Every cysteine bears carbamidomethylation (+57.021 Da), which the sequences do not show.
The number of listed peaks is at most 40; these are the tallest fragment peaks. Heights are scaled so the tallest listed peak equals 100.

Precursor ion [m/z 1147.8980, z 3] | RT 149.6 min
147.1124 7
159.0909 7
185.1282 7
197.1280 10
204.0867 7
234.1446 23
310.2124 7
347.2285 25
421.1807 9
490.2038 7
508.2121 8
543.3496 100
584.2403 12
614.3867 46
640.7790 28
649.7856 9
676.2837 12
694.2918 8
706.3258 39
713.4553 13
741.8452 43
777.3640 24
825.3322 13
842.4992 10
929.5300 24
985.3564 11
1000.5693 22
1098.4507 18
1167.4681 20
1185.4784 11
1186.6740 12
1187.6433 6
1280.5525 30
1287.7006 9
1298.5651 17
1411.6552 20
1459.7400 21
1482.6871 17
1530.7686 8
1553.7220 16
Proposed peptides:
- (pyro)-QHTASWMCLSLLAALASSAGDTWASEVAPVLSK (near certain)
PTMs: cyclisation to pyroglutamate on the N-terminus
Molecular formula: C152H237N39O48S2
Mass error: -0.7 ppm
Bond coverage: 23 of 32
Species: Mus musculus
Precursor neutral mass: 3440.672 Da
Stretches of unproven order: Q1-A4, L15-S18, G20-D21, T22-W23, P29-V30
Peak assignments: y1 (147.1124); Imm-W (159.0909); LA internal (185.1282); PV internal (197.1280); y2 (234.1446); PVL internal (310.2124); y3 (347.2285); b4 (421.1807); b5-H2O (490.2038); b5 (508.2121); y5 (543.3496); b10-H2O++ (584.2403); y6 (614.3867); b11-H2O++ (640.7790); b11++ (649.7856); b6-H2O (676.2837); b6 (694.2918); b12++ (706.3258); y7 (713.4553); b13++ (741.8452); b14++ (777.3640); b7 (825.3322); y8 (842.4992); y9 (929.5300); b8 (985.3564); y10 (1000.5693); b9 (1098.4507); b10-H2O (1167.4681); b10 (1185.4784); b11-H2O (1280.5525); y12 (1287.7006); b11 (1298.5651); b12 (1411.6552); y14 (1459.7400); b13 (1482.6871); y15 (1530.7686); b14 (1553.7220)

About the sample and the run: Organism: Mus musculus. The sample: genotype: wild type; material: intestine; extract: integral membrane fraction (carbonate-extracted); time: adult. Protein digestion was performed with trypsin.